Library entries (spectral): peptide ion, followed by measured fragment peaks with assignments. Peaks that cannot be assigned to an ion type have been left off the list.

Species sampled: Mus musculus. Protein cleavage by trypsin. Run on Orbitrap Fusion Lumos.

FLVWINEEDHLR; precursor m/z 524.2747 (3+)
110.072 7 imm. H
120.081 100 imm. F
159.093 37 imm. W
175.120 11 y1
233.166 48 a2
258.163 16 internal VW-CO
261.161 24 b2
286.156 14 internal VW
288.207 7 y2
425.264 34 y3
669.337 7 y5
798.377 14 y6
895.405 7 y7-NH3
912.419 27 y7
1025.498 14 y8
1026.510 15 y8 M+1
Confidence: almost certain

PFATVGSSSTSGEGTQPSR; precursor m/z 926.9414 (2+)
120.081 21 imm. F
217.134 100 a2
245.129 56 b2
316.168 50 b3
342.178 19 y3-NH3
359.207 24 y3
399.205 37 b4-H2O
417.221 18 b4
645.339 19 y6
918.421 14 y9
1106.516 18 y11
1193.545 18 y12
1280.598 25 y13
1337.591 80 y14
1436.681 25 y15
Confidence: almost certain

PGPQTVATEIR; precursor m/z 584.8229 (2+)
101.072 13 imm. Q
102.056 4 imm. E
127.087 28 a2
155.082 32 b2
158.094 5 y1-NH3
175.120 31 y1
198.125 10 internal PQ-CO
226.119 27 internal PQ
271.178 9 y2-NH3
283.142 8 internal GPQ
288.204 42 y2
309.158 10 internal PQT-H2O
327.168 8 internal PQT
380.197 4 b4
417.248 5 y3
426.236 4 internal PQTV
463.233 4 b5-H2O
499.269 7 y9-NH3++
501.273 3 y4-NH3
518.296 15 y4
589.333 58 y5
651.350 4 b7
688.403 47 y6
771.434 8 y7-H2O
789.449 100 y7
899.502 10 y8-H2O
900.483 26 y8-NH3
917.511 46 y8
1014.560 17 y9
1071.583 43 y10
Confidence: almost certain

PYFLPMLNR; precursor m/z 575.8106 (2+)
104.053 2 imm. M
112.087 3 imm. R-NH3
120.081 12 imm. F
136.076 20 imm. Y
158.093 6 y1-NH3
175.120 23 y1
183.150 2 internal LP-CO
201.106 11 internal PM-CO
211.144 2 internal LP
228.135 1 internal LN
229.102 21 internal PM
233.130 100 a2
261.125 69 b2
261.158 4 internal FL
272.136 12 y2-NH3
283.145 10 internal YF-CO
289.163 4 y2
311.141 6 internal YF
315.674 3 y5++
342.186 11 internal LPM
385.223 7 y3-NH3
402.247 6 y3
408.193 16 b3
456.229 6 internal PMLN
516.262 3 y4-NH3
533.289 6 y4
613.315 18 y5-NH3
630.341 82 y5
726.403 3 y6-NH3
743.426 26 y6
873.466 2 y7-NH3
890.495 50 y7
1053.562 24 y8
Confidence: almost certain